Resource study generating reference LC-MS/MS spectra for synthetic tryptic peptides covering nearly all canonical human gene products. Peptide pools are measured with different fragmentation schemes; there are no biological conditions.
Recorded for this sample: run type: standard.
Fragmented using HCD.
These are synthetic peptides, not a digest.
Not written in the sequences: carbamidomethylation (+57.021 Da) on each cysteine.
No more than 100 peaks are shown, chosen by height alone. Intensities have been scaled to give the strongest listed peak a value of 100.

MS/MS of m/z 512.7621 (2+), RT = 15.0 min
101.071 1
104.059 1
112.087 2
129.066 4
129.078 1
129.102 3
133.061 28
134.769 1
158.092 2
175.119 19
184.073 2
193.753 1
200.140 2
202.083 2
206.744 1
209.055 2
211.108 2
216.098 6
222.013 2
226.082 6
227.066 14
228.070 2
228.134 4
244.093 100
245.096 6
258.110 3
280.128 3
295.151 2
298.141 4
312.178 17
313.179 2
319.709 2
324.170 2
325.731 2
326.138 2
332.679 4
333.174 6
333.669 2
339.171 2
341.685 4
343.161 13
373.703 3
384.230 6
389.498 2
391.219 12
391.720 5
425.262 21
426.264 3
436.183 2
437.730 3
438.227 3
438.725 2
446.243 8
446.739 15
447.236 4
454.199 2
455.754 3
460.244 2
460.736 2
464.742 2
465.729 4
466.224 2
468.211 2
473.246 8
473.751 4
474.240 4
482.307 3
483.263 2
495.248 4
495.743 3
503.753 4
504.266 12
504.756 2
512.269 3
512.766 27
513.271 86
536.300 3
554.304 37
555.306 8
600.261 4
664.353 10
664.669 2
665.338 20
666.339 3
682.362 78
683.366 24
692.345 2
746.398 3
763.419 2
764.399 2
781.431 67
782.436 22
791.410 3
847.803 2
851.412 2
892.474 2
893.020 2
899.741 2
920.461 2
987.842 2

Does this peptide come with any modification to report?
No, none to report.

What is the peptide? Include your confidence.
DQVQELHR
Assignment confidence: 0.99
Close rivals: none close

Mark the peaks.
244.093 b2 | 682.362 y5 | 781.431 y6 | 554.304 y4 | 512.766 precursor²⁺ | 683.366 y5 M+1 | 782.436 y6 M+1 | 425.262 y3 | 665.338 y5-NH3 | 175.119 y1 | 312.178 y2 | 446.739 y7-NH3²⁺ | 227.066 b2-NH3 | 343.161 b3 | 391.219 y6²⁺ | 664.353 y5-H2O | 555.306 y4 M+1 | 446.243 y7-H2O²⁺ | 333.174 y5-NH3²⁺ | 245.096 b2 M+1 | 226.082 b2-H2O | 216.098 a2 | 391.720 y6²⁺ M+1 | 503.753 precursor-H2O²⁺ | 600.261 b5 | 341.685 y5²⁺ | 228.134 QV internal | 332.679 y5-H2O²⁺ | 666.339 y5-NH3 M+1 | 426.264 y3 M+1 | 258.110 QE internal | 313.179 y2 M+1 | 764.399 y6-NH3 | 326.138 b3-NH3 | 295.151 y2-NH3 | 763.419 y6-H2O | 158.092 y1-NH3 | 200.140 QV-CO internal | 112.087 imm. R-NH3 | 228.070 b2-NH3 M+1 | 101.071 imm. Q